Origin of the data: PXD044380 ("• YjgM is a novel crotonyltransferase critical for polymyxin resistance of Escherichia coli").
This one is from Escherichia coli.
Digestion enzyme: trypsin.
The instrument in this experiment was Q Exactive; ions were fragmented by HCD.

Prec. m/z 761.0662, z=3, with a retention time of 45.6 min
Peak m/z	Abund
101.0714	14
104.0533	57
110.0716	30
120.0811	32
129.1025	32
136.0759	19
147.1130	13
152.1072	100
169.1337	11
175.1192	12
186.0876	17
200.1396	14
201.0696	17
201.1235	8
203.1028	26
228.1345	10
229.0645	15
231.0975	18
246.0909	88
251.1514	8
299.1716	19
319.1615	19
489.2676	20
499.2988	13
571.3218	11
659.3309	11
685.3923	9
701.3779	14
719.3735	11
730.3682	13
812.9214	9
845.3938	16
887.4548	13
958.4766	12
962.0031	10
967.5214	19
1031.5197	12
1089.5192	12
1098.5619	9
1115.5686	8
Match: MNIGQILETHLGM[Oxidation]AAK[Crotonyl]GIGDK
Certainty: probable
Mods: oxidation on M13 and crotonylation on K16 | Error: +7.1 ppm | Intensity explained: 47% | Bond coverage: 8 of 20 | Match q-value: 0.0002 | From protein: DNA-directed RNA polymerase subunit beta (rpoB, P0A8V4) | Location: 1107-1127 | Protein's organism: Escherichia coli
Peak assignments:
imm. Q 101.07
imm. M 104.05
imm. H 110.07
y1-H2O 129.10
y1 147.11
int GIG 228.13
b2-NH3 229.06
b2 246.09
int IGQ 299.17
y3 319.16
y5 489.27
y6 685.39
y15(2+) 812.92
y18(2+) 962.00
y10-CH4SO 967.52
y10 1031.52